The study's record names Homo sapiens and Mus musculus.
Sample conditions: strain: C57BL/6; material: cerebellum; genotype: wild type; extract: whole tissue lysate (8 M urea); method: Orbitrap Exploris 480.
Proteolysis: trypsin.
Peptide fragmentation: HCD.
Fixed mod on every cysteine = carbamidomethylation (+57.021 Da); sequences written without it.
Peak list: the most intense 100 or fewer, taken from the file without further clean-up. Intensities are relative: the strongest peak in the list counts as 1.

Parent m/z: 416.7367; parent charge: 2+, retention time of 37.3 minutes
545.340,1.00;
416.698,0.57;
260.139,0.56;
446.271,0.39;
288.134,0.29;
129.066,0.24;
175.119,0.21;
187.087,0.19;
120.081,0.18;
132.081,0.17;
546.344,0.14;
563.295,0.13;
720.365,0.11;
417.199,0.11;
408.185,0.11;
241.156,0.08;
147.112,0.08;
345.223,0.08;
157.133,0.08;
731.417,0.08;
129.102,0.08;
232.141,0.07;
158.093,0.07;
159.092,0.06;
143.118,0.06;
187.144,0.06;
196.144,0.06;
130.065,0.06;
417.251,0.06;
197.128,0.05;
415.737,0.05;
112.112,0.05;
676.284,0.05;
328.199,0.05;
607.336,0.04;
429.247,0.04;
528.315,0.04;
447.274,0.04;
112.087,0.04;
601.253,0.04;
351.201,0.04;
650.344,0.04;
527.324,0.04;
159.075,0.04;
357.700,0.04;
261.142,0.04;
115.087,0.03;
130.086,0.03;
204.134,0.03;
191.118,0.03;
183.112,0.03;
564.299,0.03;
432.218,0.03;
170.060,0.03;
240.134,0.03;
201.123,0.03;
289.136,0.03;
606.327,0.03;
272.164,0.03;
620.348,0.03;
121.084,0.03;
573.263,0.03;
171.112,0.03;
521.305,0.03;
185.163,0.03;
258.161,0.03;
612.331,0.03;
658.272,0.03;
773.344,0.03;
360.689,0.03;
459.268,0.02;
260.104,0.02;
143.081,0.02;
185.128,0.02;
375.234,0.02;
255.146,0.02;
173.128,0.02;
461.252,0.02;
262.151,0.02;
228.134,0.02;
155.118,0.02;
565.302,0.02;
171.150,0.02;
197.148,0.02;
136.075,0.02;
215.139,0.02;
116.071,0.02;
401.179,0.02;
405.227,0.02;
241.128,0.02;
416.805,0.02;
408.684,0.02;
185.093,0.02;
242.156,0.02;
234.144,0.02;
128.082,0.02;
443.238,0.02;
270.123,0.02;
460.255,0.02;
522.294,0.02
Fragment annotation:
* 175.119 = y1
* 345.223 = y3
* 446.271 = y4
* 545.340 = y5
* 731.417 = y6
* 288.134 = b2
* 158.093 = y1-17
* 328.199 = y3-17
* 429.247 = y4-17
* 527.324 = y5-18
* 528.315 = y5-17
* 357.700 = y6-17^2+
* 270.123 = b2-18
* 260.139 = a2
* 143.118 = internal-GL-28
* 159.075 = internal-TG
* 171.112 = internal-GL
* 173.128 = internal-VT-28
* 183.112 = internal-VT-18
* 201.123 = internal-VT
* 112.087 = R-17 immonium
* 159.092 = W immonium
* 261.142 = a2 iso1
* 289.136 = b2 iso1
* 447.274 = y4 iso1
* 546.344 = y5 iso1
ID: TWVTGLR
Conf.: 0.99
Also possible: none
Modified residues: none | Elemental formula: C38H61N11O10 | Calculated mass: 831.4603 Da | Precursor mass error: -1.7 ppm | Matched intensity: 47% | Cleavages seen: 5 of 6 | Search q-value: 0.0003 | Measured neutral mass: 831.459 Da